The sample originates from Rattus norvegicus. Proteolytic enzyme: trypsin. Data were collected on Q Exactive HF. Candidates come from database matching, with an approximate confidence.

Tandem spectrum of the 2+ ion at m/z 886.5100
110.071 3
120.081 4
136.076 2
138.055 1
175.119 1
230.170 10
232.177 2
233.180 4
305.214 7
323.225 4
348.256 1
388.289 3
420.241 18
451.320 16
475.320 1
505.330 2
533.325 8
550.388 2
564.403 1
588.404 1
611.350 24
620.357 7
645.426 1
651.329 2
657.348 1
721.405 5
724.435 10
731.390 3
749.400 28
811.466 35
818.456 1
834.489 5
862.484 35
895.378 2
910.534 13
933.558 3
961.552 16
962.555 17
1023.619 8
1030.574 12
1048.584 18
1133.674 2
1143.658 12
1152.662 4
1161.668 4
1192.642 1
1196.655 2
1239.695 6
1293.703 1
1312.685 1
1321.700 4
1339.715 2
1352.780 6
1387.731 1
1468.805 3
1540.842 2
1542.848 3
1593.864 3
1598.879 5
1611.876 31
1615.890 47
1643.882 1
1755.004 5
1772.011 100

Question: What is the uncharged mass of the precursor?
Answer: The expression (m/z − 1.00728) × 2 evaluates to 1771.005 Da.

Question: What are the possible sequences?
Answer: [TMTpro]-DLSELVSIC[Carbamidomethyl]K[TMTpro]
Assignment confidence: confident, 99%
Also possible: nothing close

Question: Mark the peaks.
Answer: {"451.320": "y1", "611.350": "y2", "724.435": "y3", "811.466": "y4", "910.534": "y5", "1023.619": "y6", "1152.662": "y7", "1239.695": "y8", "1352.780": "y9", "420.241": "b1", "533.325": "b2", "620.357": "b3", "749.400": "b4", "862.484": "b5", "961.552": "b6", "1048.584": "b7", "1161.668": "b8", "1321.700": "b9", "731.390": "b4-H2O", "1030.574": "b7-H2O", "1143.658": "b8-H2O", "505.330": "a2", "721.405": "a4", "834.489": "a5", "933.558": "a6", "1133.674": "a8", "1293.703": "a9", "1772.011": "prec", "305.214": "whole tag", "962.555": "b6 isotope"}

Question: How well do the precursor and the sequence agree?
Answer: Theoretical m/z = 886.5096, thus error = +0.4 ppm.